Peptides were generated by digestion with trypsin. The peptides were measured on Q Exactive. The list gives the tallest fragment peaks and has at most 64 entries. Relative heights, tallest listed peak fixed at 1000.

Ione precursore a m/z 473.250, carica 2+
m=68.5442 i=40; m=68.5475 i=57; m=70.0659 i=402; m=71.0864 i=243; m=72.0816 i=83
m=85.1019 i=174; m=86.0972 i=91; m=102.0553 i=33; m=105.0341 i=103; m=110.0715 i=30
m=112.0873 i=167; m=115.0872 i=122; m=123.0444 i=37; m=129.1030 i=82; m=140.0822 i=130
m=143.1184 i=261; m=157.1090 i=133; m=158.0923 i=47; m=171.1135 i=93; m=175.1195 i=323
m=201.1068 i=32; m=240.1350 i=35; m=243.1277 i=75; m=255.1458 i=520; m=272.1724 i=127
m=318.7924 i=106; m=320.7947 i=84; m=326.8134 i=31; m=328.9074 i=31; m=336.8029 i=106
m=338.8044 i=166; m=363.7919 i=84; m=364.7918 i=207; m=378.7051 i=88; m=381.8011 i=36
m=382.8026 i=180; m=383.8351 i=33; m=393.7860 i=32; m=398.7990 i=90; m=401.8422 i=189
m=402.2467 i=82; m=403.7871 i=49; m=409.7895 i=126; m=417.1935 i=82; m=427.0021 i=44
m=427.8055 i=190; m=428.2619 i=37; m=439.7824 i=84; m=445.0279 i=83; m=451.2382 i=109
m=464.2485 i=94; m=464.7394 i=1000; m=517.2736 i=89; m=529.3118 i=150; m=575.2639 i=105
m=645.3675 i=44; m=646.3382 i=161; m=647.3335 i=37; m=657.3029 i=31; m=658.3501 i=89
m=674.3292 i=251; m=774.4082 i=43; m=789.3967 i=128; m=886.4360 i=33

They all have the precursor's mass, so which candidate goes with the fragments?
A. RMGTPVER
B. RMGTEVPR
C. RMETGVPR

Selected: C, RMETGVPR. b and y ions matched to peaks: 3 for A, 6 for B and 9 for C.

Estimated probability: 99%
Fragment assignments:
| m/z | ion |
|---|---|
| 70.0659 | imm P |
| 72.0816 | imm V |
| 102.0553 | imm E |
| 112.0873 | imm R-NH3 |
| 157.1090 | y(1)-H2O |
| 158.0923 | y(1)-NH3 |
| 175.1195 | y(1) |
| 255.1458 | y(2)-NH3 |
| 272.1724 | y(2) |
| 417.1935 | b(3) |
| 428.2619 | y(4) |
| 464.2485 | prec-H2O 2+ |
| 464.7394 | prec-NH3 2+ |
| 529.3118 | y(5) |
| 575.2639 | b(5) |
| 646.3382 | a(6) |
| 657.3029 | b(6)-NH3 |
| 658.3501 | y(6) |
| 674.3292 | b(6) |
| 789.3967 | y(7) |